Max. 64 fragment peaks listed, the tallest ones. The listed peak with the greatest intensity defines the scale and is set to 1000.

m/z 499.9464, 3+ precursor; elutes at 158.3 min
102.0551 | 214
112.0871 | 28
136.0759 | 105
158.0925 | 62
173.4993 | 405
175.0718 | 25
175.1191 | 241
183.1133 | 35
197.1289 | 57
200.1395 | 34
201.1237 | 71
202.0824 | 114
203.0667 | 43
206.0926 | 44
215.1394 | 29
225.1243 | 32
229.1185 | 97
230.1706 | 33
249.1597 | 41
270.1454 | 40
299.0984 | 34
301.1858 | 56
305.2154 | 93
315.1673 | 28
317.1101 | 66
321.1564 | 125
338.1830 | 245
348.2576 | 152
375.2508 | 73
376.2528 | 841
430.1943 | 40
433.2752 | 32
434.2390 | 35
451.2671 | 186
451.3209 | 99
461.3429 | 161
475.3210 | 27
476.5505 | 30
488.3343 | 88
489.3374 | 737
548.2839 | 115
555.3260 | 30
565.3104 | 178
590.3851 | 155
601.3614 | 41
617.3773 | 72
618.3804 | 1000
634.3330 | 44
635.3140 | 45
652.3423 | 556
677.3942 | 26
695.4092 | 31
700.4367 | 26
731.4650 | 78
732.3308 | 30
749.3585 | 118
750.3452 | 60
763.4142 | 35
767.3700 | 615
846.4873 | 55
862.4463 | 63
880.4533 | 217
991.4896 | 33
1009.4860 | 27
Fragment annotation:
175.12  y1 +R
338.18  y2 +Y
451.27  y3 +L
565.31  y4 +N
652.34  y5 +S
767.37  y6 +D
880.45  y7 +L
376.25  b1 +(+304.21)-A
489.34  b2 +L
618.38  b3 +E
731.47  b4 +L
846.49  b5 +D
158.09  y1-NH3
321.16  y2-NH3
434.24  y3-NH3
548.28  y4-NH3
634.33  y5-H2O
635.31  y5-NH3
749.36  y6-H2O
750.35  y6-NH3
862.45  y7-H2O
991.49  y8-H2O
348.26  a1
461.34  a2
590.39  a3
175.07  DS-CO internal
201.12  LD-CO internal
202.08  SN internal
203.07  DS internal
229.12  LD internal
299.10  DSN-H2O internal
315.17  SNL internal
317.11  DSN internal
430.19  LDSN internal
102.06  imm. E
112.09  imm. R-NH3
136.08  imm. Y
305.22  intact tag
Call: (+304.21)-ALELDSNLYR
Confidence in the match: almost certain
Alternatives: none found
Modified residues: a TMTpro tag on the N-terminus; Formula: C60[13C]7H109N15[15N]2O21; Calculated mass: 1496.8159 Da; Mass error: +0.9 ppm; Intensity explained: 83%; Cleavages seen: 9 of 9; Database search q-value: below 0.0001; Protein: Myosin-9 (Myh9, Q8VDD5); Position in protein: 746-755; Organism: Mus musculus; Order not fixed by the main ion series: none

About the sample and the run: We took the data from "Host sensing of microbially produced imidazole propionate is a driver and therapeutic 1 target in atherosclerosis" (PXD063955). The biological material was derived from Mus musculus. Protein digestion was performed with trypsin. The mass spectrometer used was Orbitrap Fusion, with HCD as the fragmentation method.